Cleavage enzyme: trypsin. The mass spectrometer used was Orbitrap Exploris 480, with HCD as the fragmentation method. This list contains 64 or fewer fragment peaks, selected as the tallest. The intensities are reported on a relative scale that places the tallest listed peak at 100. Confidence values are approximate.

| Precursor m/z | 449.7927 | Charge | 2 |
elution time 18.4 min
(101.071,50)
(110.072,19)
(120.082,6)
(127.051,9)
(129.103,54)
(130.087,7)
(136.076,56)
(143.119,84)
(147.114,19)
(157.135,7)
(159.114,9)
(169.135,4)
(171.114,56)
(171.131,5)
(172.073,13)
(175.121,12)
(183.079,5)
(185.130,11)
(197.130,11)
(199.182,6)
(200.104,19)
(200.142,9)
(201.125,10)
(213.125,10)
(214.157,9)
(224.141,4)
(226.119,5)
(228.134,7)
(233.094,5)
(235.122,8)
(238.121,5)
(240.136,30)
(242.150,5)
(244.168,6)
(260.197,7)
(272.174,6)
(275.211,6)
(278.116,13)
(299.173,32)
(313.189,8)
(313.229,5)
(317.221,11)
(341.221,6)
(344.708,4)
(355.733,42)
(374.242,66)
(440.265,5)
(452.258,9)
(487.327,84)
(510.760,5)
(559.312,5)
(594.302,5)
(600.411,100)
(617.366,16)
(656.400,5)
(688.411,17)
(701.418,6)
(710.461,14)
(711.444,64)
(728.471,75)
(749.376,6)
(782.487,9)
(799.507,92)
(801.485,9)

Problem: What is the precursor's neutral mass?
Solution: 897.571 Da, calculated as (m/z − 1.00728) × 2.

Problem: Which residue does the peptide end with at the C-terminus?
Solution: Lysine, i.e. K.

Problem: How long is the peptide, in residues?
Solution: Its length is 9 residues.

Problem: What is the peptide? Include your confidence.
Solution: VAQIIGGLK
Chance of being right: 0.99
Other contenders: none found

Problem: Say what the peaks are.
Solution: {"101.071": "immonium Q", "129.103": "y_1-18", "130.087": "y_1-17", "143.119": "a_2", "147.114": "y_1", "171.114": "b_2", "200.104": "internal AQ", "214.157": "internal QI-28", "228.134": "internal IGG", "242.150": "internal QI", "244.168": "y_5^2+", "260.197": "y_2", "299.173": "b_3", "313.189": "internal AQI", "317.221": "y_3", "341.221": "internal IIGG", "374.242": "y_4", "487.327": "y_5", "600.411": "y_6", "711.444": "y_7-17", "728.471": "y_7", "782.487": "y_8-17", "799.507": "y_8"}

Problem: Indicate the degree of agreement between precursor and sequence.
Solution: The computed m/z is 449.7897; the error is therefore +6.8 ppm.

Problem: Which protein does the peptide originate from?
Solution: RmlC-like jelly roll fold (DEACI_1730, A0A8S0Y3Z5), residues 194 to 202.